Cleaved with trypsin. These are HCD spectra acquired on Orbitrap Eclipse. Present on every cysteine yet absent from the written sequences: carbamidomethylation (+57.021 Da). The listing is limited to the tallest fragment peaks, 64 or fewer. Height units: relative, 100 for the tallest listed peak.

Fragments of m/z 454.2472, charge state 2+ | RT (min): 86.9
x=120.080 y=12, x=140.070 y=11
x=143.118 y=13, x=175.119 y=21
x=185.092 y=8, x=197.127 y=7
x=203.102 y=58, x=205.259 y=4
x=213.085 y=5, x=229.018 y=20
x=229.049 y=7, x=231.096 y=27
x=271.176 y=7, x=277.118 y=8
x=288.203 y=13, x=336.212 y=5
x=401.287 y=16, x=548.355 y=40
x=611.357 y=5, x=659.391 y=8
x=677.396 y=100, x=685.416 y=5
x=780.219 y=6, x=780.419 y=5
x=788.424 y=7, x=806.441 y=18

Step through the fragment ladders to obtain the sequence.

In neutral form, the 2+ precursor at m/z 454.2472 has a mass of 906.480 Da.

y series, reading in from the C-terminus, initial value water plus a proton (19.018):
y1 175.119: +156.101 = R
y2 288.203: +113.084 = L/I
y3 401.287: +113.084 = L/I
y4 548.355: +147.068 = F
y5 677.396: +129.041 = E
y6 806.441: +129.045 = E
MH+ minus the last y ion: 101.05 = T

Peptide match TEEFIIR; calc. mass 906.481 Da. The steps do not tell L from I, so the letters chosen there are not shown by the ladders.

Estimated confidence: firm, 99%
Peak assignments:
m/z 120.080: immonium F
m/z 175.119: y1
m/z 203.102: a2
m/z 213.085: b2-H2O
m/z 231.096: b2
m/z 271.176: y2-NH3
m/z 277.118: int(EF)
m/z 288.203: y2
m/z 401.287: y3
m/z 548.355: y4
m/z 659.391: y5-H2O
m/z 677.396: y5
m/z 788.424: y6-H2O
m/z 806.441: y6